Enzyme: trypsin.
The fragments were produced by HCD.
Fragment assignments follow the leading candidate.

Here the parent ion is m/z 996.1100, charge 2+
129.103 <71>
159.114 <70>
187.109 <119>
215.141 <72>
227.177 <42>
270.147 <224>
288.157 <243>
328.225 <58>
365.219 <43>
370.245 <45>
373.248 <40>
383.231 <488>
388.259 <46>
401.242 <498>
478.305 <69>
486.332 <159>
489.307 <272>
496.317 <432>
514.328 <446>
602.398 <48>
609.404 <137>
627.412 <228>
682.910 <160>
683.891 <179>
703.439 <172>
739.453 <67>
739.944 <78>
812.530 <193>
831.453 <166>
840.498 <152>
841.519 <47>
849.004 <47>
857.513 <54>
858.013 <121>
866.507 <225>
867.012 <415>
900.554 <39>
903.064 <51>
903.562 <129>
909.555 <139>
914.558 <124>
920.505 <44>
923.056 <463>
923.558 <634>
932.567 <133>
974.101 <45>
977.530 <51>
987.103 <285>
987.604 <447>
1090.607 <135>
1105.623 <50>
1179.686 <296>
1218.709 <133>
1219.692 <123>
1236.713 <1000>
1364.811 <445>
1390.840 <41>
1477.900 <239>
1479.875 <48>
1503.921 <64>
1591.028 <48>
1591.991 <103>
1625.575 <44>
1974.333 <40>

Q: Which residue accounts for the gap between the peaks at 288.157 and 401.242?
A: gap=113.085; residue=leucine or isoleucine (L/I); residue mass=113.084

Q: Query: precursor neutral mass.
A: The expression (m/z − 1.00728) × 2 evaluates to 1990.205 Da.

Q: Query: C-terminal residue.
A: Lysine [K].

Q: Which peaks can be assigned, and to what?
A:
388.26: y3
489.31: y4
602.40: y5
703.44: y6
840.50: y7
1179.69: y10
1236.71: y11
1364.81: y12
682.91: y12++
1477.90: y13
739.45: y13++
903.06: y16++
187.11: b2
288.16: b3
401.24: b4
514.33: b5
627.41: b6
812.53: b8
866.51: b16++
923.06: b17++
129.10: y1-H2O
370.25: y3-H2O
1218.71: y11-H2O
1219.69: y11-NH3
270.15: b3-H2O
383.23: b4-H2O
496.32: b5-H2O
609.40: b6-H2O
857.51: b16-H2O++
858.01: b16-NH3++
159.11: a2
373.25: a4
486.33: a5
987.10: parent-H2O++
987.60: parent-NH3++
215.14: internal TL
227.18: internal LL
328.23: internal TLL
867.01: b16++ 13C
923.56: b17++ 13C

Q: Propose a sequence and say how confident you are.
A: SVTLLIKGPNKHTLTQIK - high, 99%

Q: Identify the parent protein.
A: T-complex protein 1 subunit zeta (CCT6A, P40227), residues 371 to 388.

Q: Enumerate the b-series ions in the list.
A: b2, b3, b4, b5, b6, b8, b16 and b17.

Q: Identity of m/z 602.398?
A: m/z 602.398, ion y5, the last 5 residues (LTQIK), charge 1+.